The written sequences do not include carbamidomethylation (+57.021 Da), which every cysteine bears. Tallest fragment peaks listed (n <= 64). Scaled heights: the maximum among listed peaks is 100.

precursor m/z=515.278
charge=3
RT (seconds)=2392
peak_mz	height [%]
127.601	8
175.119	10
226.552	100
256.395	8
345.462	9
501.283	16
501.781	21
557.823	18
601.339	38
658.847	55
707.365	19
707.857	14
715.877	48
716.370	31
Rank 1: LNDSILQATEQRR, probability 99%
Elemental formula: C63H110N22O23
Calculated mass: 1542.8114 Da
Intensity explained: 52%
Cleavages seen: 6 of 12
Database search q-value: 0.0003
Observed mass: 1542.812 Da
Annotated peaks: y1 = 175.119; y8++ = 501.283; y9++ = 557.823; y10++ = 601.339; y11++ = 658.847; y12-NH3++ = 707.365; y12++ = 715.877

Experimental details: Protease used: trypsin. The experiment used Orbitrap Exploris 480 as its mass spectrometer.